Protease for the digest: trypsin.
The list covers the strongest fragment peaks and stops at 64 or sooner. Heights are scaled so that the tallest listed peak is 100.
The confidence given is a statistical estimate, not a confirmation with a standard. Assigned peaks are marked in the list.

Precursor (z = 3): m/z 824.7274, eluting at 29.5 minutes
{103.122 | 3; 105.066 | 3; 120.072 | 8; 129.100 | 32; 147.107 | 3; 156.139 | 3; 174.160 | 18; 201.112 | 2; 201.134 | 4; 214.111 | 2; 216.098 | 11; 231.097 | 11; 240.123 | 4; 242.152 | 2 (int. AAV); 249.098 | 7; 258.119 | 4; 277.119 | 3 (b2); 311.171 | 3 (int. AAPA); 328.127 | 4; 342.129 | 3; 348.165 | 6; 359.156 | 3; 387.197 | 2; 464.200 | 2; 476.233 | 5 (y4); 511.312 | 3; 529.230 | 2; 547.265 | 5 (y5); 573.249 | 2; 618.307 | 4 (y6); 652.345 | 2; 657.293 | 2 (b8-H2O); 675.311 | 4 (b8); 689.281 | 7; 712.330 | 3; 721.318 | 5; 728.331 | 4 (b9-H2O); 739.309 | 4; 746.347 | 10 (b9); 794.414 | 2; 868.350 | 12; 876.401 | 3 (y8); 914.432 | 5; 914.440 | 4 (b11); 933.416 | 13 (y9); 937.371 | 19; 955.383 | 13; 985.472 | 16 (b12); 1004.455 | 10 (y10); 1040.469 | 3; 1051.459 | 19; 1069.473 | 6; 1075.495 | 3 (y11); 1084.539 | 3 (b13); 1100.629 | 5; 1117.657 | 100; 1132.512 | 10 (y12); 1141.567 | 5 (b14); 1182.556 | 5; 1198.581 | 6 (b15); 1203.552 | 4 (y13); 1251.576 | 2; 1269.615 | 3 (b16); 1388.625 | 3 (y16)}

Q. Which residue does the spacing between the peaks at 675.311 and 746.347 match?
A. The observed gap, 71.036, agrees with the residue mass of alanine (A), 71.037.

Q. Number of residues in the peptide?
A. Length: 29 residues.

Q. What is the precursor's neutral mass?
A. The expression (m/z − 1.00728) × 3 evaluates to 2471.160 Da.

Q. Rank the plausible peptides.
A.
- FEAGAAGAAPAAVGGAAGAAGEEAAAEEK - 0.99

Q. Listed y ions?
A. y4, y5, y6, y8, y9, y10, y11, y12, y13 and y16.

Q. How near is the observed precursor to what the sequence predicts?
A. The theoretical m/z is 824.7261, which gives an error of +1.6 ppm.

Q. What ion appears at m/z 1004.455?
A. m/z: 1004.455 | Ion: y10 | Description: the last 10 residues (AGEEAAAEEK), charge 1+

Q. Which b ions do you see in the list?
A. b2, b8, b9, b11, b12, b13, b14, b15 and b16.